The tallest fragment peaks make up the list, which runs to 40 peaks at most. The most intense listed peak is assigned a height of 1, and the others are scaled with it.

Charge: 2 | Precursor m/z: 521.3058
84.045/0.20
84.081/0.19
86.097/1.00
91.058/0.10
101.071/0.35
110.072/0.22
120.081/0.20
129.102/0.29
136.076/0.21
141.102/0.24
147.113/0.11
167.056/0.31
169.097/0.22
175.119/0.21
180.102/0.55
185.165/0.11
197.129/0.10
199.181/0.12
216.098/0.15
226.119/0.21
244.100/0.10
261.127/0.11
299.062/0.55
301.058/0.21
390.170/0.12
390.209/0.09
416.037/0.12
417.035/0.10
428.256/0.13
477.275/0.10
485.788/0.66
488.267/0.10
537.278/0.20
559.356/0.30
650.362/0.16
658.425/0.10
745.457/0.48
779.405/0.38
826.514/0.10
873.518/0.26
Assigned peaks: y1+ 175.119, y5+ 559.356, y6+ 658.425, y7+ 745.457, y8+ 873.518, y9++ 485.788, b2+ 169.097, y8-H2O++ 428.256, y9-NH3++ 477.275, a2+ 141.102, imm Q-NH3 84.045, imm L/I 86.097, imm Q 101.071
Proposed peptides:
1. APQSVTILGR [very high, 99%]
Mods: none
Molecular formula: C45H80N14O14
Cleavages seen: 6 of 9
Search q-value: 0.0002
From protein: Protein purity of essence (poe, Q9VLT5)
Position in protein: 2517-2526
Protein's organism: Drosophila melanogaster
Observed mass: 1040.597 Da
Residues whose order the peaks leave open: T6-G9

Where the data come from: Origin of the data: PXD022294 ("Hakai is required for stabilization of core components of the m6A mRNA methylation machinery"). Sample species: Drosophila melanogaster. Experimental condition: strain: S2R+; material: cells; genotype: control knockdown (lacZ dsRNA). Digest: trypsin. Fragment spectra were generated by HCD and measured on Q Exactive Plus.